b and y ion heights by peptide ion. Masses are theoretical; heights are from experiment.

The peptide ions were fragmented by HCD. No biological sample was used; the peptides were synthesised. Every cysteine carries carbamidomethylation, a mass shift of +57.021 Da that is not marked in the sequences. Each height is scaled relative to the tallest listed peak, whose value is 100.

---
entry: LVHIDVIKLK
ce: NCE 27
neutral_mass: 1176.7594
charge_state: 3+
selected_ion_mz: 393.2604
msms:
- mz: 147.113
  int: 13
  assignment: "y(1)"
- mz: 213.160
  int: 10
  assignment: "b(2)"
- mz: 251.192
  int: 4
  assignment: "y(4) 2+"
- mz: 260.197
  int: 18
  assignment: "y(2)"
- mz: 289.668
  int: 6
  assignment: "b(5) 2+"
- mz: 300.726
  int: 8
  assignment: "y(5) 2+"
- mz: 350.219
  int: 17
  assignment: "b(3)"
- mz: 388.292
  int: 24
  assignment: "y(3)"
- mz: 414.781
  int: 5
  assignment: "y(7) 2+"
- mz: 459.792
  int: 1
  assignment: "b(8) 2+"
- mz: 463.303
  int: 2
  assignment: "b(4)"
- mz: 483.311
  int: 100
  assignment: "y(8) 2+"
- mz: 501.376
  int: 18
  assignment: "y(4)"
- mz: 532.845
  int: 26
  assignment: "y(9) 2+"
- mz: 578.330
  int: 27
  assignment: "b(5)"
- mz: 600.444
  int: 7
  assignment: "y(5)"
- mz: 677.398
  int: 13
  assignment: "b(6)"
- mz: 715.471
  int: 21
  assignment: "y(6)"
- mz: 790.482
  int: 2
  assignment: "b(7)"
- mz: 828.555
  int: 16
  assignment: "y(7)"

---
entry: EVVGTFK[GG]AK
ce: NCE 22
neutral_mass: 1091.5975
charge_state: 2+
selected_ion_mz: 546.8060
msms:
- mz: 147.113
  int: 5
  assignment: "y(1)"
- mz: 218.150
  int: 9
  assignment: "y(2)"
- mz: 229.118
  int: 49
  assignment: "b(2)"
- mz: 328.187
  int: 13
  assignment: "b(3)"
- mz: 383.216
  int: 8
  assignment: "y(6) 2+"
- mz: 385.208
  int: 3
  assignment: "b(4)"
- mz: 432.751
  int: 58
  assignment: "y(7) 2+"
- mz: 460.288
  int: 12
  assignment: "y(3)"
- mz: 482.285
  int: 5
  assignment: "y(8) 2+"
- mz: 486.256
  int: 3
  assignment: "b(5)"
- mz: 607.356
  int: 31
  assignment: "y(4)"
- mz: 708.404
  int: 15
  assignment: "y(5)"
- mz: 765.425
  int: 100
  assignment: "y(6)"
- mz: 864.494
  int: 85
  assignment: "y(7)"

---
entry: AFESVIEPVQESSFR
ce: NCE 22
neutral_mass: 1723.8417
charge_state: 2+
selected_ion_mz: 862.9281
msms:
- mz: 175.119
  int: 2
  assignment: "y(1)"
- mz: 219.113
  int: 11
  assignment: "b(2)"
- mz: 348.155
  int: 10
  assignment: "b(3)"
- mz: 409.219
  int: 2
  assignment: "y(3)"
- mz: 435.187
  int: 10
  assignment: "b(4)"
- mz: 475.241
  int: 2
  assignment: "y(8) 2+"
- mz: 496.251
  int: 5
  assignment: "y(4)"
- mz: 534.256
  int: 24
  assignment: "b(5)"
- mz: 625.294
  int: 4
  assignment: "y(5)"
- mz: 647.340
  int: 18
  assignment: "b(6)"
- mz: 689.354
  int: 2
  assignment: "y(12) 2+"
- mz: 753.353
  int: 5
  assignment: "y(6)"
- mz: 753.875
  int: 6
  assignment: "y(13) 2+"
- mz: 776.383
  int: 19
  assignment: "b(7)"
- mz: 852.421
  int: 2
  assignment: "y(7)"
- mz: 949.474
  int: 100
  assignment: "y(8)"
- mz: 972.504
  int: 2
  assignment: "b(9)"
- mz: 1078.516
  int: 69
  assignment: "y(9)"
- mz: 1100.562
  int: 1
  assignment: "b(10)"
- mz: 1191.600
  int: 90
  assignment: "y(10)"
- mz: 1229.605
  int: 1
  assignment: "b(11)"
- mz: 1290.669
  int: 9
  assignment: "y(11)"
- mz: 1377.701
  int: 11
  assignment: "y(12)"
- mz: 1506.743
  int: 2
  assignment: "y(13)"

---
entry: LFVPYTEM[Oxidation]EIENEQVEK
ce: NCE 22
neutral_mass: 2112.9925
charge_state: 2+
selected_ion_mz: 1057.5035
msms:
- mz: 261.160
  int: 8
  assignment: "b(2)"
- mz: 276.155
  int: 2
  assignment: "y(2)"
- mz: 360.228
  int: 5
  assignment: "b(3)"
- mz: 503.282
  int: 1
  assignment: "y(4)"
- mz: 620.344
  int: 2
  assignment: "b(5)"
- mz: 746.368
  int: 2
  assignment: "y(6)"
- mz: 875.411
  int: 3
  assignment: "y(7)"
- mz: 877.893
  int: 100
  assignment: "y(14) 2+"
- mz: 927.427
  int: 15
  assignment: "y(15) 2+"
- mz: 988.495
  int: 1
  assignment: "y(8)"
- mz: 1239.597
  int: 2
  assignment: "b(10)"
- mz: 1264.573
  int: 1
  assignment: "y(10)"
- mz: 1494.663
  int: 1
  assignment: "y(12)"
- mz: 1754.779
  int: 2
  assignment: "y(14)"

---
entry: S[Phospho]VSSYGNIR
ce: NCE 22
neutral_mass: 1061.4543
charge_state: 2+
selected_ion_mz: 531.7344
msms:
- mz: 175.119
  int: 5
  assignment: "y(1)"
- mz: 267.074
  int: 27
  assignment: "b(2)"
- mz: 288.203
  int: 3
  assignment: "y(2)"
- mz: 354.106
  int: 16
  assignment: "b(3)"
- mz: 398.701
  int: 6
  assignment: "y(7) 2+"
- mz: 402.246
  int: 3
  assignment: "y(3)"
- mz: 441.138
  int: 2
  assignment: "b(4)"
- mz: 459.267
  int: 38
  assignment: "y(4)"
- mz: 622.331
  int: 41
  assignment: "y(5)"
- mz: 709.363
  int: 43
  assignment: "y(6)"
- mz: 796.395
  int: 100
  assignment: "y(7)"
- mz: 888.350
  int: 2
  assignment: "b(8)"

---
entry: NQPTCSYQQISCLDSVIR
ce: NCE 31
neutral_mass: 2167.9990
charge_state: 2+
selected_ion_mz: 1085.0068
msms:
- mz: 175.119
  int: 19
  assignment: "y(1)"
- mz: 243.109
  int: 40
  assignment: "b(2)"
- mz: 288.203
  int: 13
  assignment: "y(2)"
- mz: 340.162
  int: 4
  assignment: "b(3)"
- mz: 441.209
  int: 4
  assignment: "b(4)"
- mz: 474.303
  int: 33
  assignment: "y(4)"
- mz: 589.330
  int: 23
  assignment: "y(5)"
- mz: 702.414
  int: 6
  assignment: "y(6)"
- mz: 862.445
  int: 23
  assignment: "y(7)"
- mz: 949.477
  int: 98
  assignment: "y(8)"
- mz: 963.956
  int: 100
  assignment: "y(16) 2+"
- mz: 979.394
  int: 6
  assignment: "b(8)"
- mz: 1062.561
  int: 39
  assignment: "y(9)"
- mz: 1190.620
  int: 41
  assignment: "y(10)"
- mz: 1318.678
  int: 30
  assignment: "y(11)"
- mz: 1481.742
  int: 12
  assignment: "y(12)"
- mz: 1568.774
  int: 12
  assignment: "y(13)"
- mz: 1926.905
  int: 5
  assignment: "y(16)"

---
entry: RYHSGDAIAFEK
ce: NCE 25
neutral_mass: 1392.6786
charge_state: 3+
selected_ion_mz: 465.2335
msms:
- mz: 147.113
  int: 33
  assignment: "y(1)"
- mz: 229.119
  int: 33
  assignment: "b(3) 2+"
- mz: 272.635
  int: 33
  assignment: "b(4) 2+"
- mz: 276.155
  int: 17
  assignment: "y(2)"
- mz: 301.146
  int: 17
  assignment: "b(5) 2+"
- mz: 358.659
  int: 100
  assignment: "b(6) 2+"
- mz: 394.178
  int: 83
  assignment: "b(7) 2+"
- mz: 423.224
  int: 25
  assignment: "y(3)"
- mz: 450.720
  int: 58
  assignment: "b(8) 2+"
- mz: 457.231
  int: 58
  assignment: "b(3)"
- mz: 486.238
  int: 83
  assignment: "b(9) 2+"
- mz: 494.261
  int: 83
  assignment: "y(4)"
- mz: 559.773
  int: 8
  assignment: "b(10) 2+"
- mz: 607.345
  int: 33
  assignment: "y(5)"
- mz: 624.294
  int: 8
  assignment: "b(11) 2+"
- mz: 678.382
  int: 33
  assignment: "y(6)"
- mz: 716.311
  int: 8
  assignment: "b(6)"
- mz: 787.348
  int: 33
  assignment: "b(7)"
- mz: 793.409
  int: 25
  assignment: "y(7)"
- mz: 850.430
  int: 25
  assignment: "y(8)"
- mz: 937.463
  int: 17
  assignment: "y(9)"
- mz: 971.469
  int: 17
  assignment: "b(9)"

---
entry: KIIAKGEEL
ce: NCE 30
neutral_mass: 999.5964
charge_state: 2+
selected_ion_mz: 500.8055
msms:
- mz: 132.102
  int: 25
  assignment: "y(1)"
- mz: 242.186
  int: 13
  assignment: "b(2)"
- mz: 355.270
  int: 13
  assignment: "b(3)"
- mz: 435.258
  int: 12
  assignment: "b(8) 2+"
- mz: 554.402
  int: 6
  assignment: "b(5)"
- mz: 575.304
  int: 21
  assignment: "y(5)"
- mz: 646.341
  int: 33
  assignment: "y(6)"
- mz: 759.425
  int: 100
  assignment: "y(7)"
- mz: 869.509
  int: 8
  assignment: "b(8)"
- mz: 872.509
  int: 35
  assignment: "y(8)"

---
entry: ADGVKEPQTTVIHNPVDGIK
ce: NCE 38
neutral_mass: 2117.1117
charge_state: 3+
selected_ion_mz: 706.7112
msms:
- mz: 147.113
  int: 53
  assignment: "y(1)"
- mz: 187.071
  int: 38
  assignment: "b(2)"
- mz: 244.093
  int: 58
  assignment: "b(3)"
- mz: 260.197
  int: 4
  assignment: "y(2)"
- mz: 317.218
  int: 56
  assignment: "y(3)"
- mz: 343.161
  int: 19
  assignment: "b(4)"
- mz: 413.209
  int: 10
  assignment: "b(8) 2+"
- mz: 432.245
  int: 28
  assignment: "y(4)"
- mz: 440.238
  int: 20
  assignment: "y(8) 2+"
- mz: 471.256
  int: 4
  assignment: "b(5)"
- mz: 600.299
  int: 48
  assignment: "b(6)"
- mz: 628.366
  int: 100
  assignment: "y(6)"
- mz: 647.362
  int: 4
  assignment: "y(12) 2+"
- mz: 742.409
  int: 61
  assignment: "y(7)"
- mz: 745.884
  int: 5
  assignment: "b(14) 2+"
- mz: 759.917
  int: 16
  assignment: "y(14) 2+"
- mz: 825.410
  int: 14
  assignment: "b(8)"
- mz: 879.468
  int: 47
  assignment: "y(8)"
- mz: 992.552
  int: 25
  assignment: "y(9)"
- mz: 1091.621
  int: 11
  assignment: "y(10)"
- mz: 1126.574
  int: 10
  assignment: "b(11)"
- mz: 1293.716
  int: 5
  assignment: "y(12)"

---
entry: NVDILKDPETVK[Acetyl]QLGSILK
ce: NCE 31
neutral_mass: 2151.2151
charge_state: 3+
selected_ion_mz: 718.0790
msms:
- mz: 147.113
  int: 50
  assignment: "y(1)"
- mz: 214.119
  int: 56
  assignment: "b(2)"
- mz: 329.146
  int: 25
  assignment: "b(3)"
- mz: 442.230
  int: 12
  assignment: "b(4)"
- mz: 464.795
  int: 20
  assignment: "y(8) 2+"
- mz: 517.334
  int: 57
  assignment: "y(5)"
- mz: 630.419
  int: 52
  assignment: "y(6)"
- mz: 758.477
  int: 25
  assignment: "y(7)"
- mz: 798.436
  int: 37
  assignment: "b(7)"
- mz: 856.004
  int: 17
  assignment: "y(15) 2+"
- mz: 928.583
  int: 100
  assignment: "y(8)"
- mz: 970.059
  int: 58
  assignment: "y(17) 2+"
- mz: 1024.531
  int: 24
  assignment: "b(9)"
- mz: 1027.651
  int: 23
  assignment: "y(9)"
- mz: 1128.699
  int: 21
  assignment: "y(10)"
- mz: 1224.647
  int: 21
  assignment: "b(11)"
- mz: 1354.794
  int: 67
  assignment: "y(12)"
- mz: 1469.821
  int: 41
  assignment: "y(13)"